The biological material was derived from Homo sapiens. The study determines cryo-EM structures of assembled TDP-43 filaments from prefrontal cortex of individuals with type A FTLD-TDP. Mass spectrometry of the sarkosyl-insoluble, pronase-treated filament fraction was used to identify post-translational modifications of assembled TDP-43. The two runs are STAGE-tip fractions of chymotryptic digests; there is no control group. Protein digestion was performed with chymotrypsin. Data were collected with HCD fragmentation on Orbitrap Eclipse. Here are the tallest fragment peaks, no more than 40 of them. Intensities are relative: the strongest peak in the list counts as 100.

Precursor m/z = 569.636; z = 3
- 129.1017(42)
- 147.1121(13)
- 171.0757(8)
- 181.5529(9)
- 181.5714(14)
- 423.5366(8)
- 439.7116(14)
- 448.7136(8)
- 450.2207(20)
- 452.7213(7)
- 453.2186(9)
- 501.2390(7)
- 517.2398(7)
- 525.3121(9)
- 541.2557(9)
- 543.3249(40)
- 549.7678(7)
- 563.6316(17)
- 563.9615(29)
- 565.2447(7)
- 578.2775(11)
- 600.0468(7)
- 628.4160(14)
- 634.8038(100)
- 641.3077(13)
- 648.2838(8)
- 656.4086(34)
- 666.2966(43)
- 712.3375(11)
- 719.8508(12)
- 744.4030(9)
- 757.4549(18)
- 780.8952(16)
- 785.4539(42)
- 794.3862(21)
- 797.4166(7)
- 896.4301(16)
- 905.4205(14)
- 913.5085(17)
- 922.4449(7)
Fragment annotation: y1 = 147.1121; y4 = 450.2207; y5 = 565.2447; y6 = 666.2966; y7 = 794.3862; y8 = 922.4449; b5 = 543.3249; b6 = 656.4086; b7 = 785.4539; b8 = 913.5085; b14 2+ = 780.8952; y1-H2O = 129.1017; y6-H2O = 648.2838; y8-NH3 = 905.4205; y8-H2O 2+ = 452.7213; y8-NH3 2+ = 453.2186; y9-H2O 2+ = 517.2398; b5-H2O = 525.3121; a6 = 628.4160; a7 = 757.4549; precursor-H2O 3+ = 563.6316; precursor-NH3 3+ = 563.9615
Plausible peptides:
1) RVISSIEQKTDTSDK	99%
Mods: none
Theoretical neutral mass: 1705.8846 Da
Matched intensity: 62%
Bond coverage: 8 of 14
Protein: 14-3-3 protein theta (YWHAQ, P27348)
Protein positions: 60-74